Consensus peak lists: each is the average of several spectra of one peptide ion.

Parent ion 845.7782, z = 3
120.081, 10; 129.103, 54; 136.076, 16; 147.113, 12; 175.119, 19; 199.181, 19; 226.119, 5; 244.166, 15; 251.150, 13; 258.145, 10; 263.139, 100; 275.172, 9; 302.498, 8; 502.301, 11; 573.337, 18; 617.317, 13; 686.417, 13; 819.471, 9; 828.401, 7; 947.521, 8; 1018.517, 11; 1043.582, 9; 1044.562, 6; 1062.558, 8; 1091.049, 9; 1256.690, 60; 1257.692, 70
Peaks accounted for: 147.113 (y1 +K) | 275.172 (y2 +Q) | 502.301 (y4 +NI) | 573.337 (y5 +A) | 686.417 (y6 +L) | 947.521 (y8 +NF) | 1062.558 (y9 +D) | 1091.049 (y19++) | 819.471 (b7) | 129.103 (y1-H2O) | 258.145 (y2-NH3) | 1044.562 (y9-H2O) | 199.181 (a2) | 120.081 (Imm-F)
Proposed peptide: ILKPEHTPLQDSNDNFLANIQK
Probability: 90%
Alternatives: nothing close
PTMs: none
Matched intensity: 36%
Bond coverage: 9 of 21
Source protein: Nitrite reductase (NADH) large subunit (nirB, P08201)
Residues: 540-561
Protein's organism: Escherichia coli

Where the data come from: Species sampled: Escherichia coli. Fragmentation = HCD.